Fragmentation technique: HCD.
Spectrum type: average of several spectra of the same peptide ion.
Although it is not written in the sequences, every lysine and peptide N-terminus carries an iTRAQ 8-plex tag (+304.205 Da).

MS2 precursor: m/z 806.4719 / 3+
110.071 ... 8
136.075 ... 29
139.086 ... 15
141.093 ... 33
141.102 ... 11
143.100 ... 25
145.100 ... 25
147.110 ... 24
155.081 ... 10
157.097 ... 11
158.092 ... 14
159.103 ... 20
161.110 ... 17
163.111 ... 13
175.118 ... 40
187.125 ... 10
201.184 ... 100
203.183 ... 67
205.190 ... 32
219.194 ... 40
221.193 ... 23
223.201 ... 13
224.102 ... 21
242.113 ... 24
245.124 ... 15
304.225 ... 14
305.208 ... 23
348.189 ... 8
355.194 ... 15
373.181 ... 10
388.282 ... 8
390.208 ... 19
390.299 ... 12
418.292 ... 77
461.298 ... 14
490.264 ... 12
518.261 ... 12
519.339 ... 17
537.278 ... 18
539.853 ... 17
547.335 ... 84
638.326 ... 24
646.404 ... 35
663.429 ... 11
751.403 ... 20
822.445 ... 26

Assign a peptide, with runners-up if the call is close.
LEVKPGSLYALTFGASR
Confidence: confident, 99%

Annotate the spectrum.
imm. Y 136.08; internal-PG 155.08; y1-NH3 158.09; y1 175.12; internal-PGS-H2O 224.10; internal-PGS 242.11; y2-NH3 245.12; whole tag 305.21; internal-LYA 348.19; internal-PGSL 355.19; y4-NH3 373.18; y4 390.21; a1 390.30; b1 418.29; internal-PGSLY 518.26; a2 519.34; y5 537.28; b4²⁺ 539.85; b2 547.34; y6 638.33; b3 646.40; y7 751.40; y8 822.45

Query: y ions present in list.
y1, y4, y5, y6, y7 and y8.

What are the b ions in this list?
b1, b2, b3 and b4.

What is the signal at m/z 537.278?
The ion at m/z 537.278 is y5, corresponding to the last 5 residues (FGASR), charge 1+.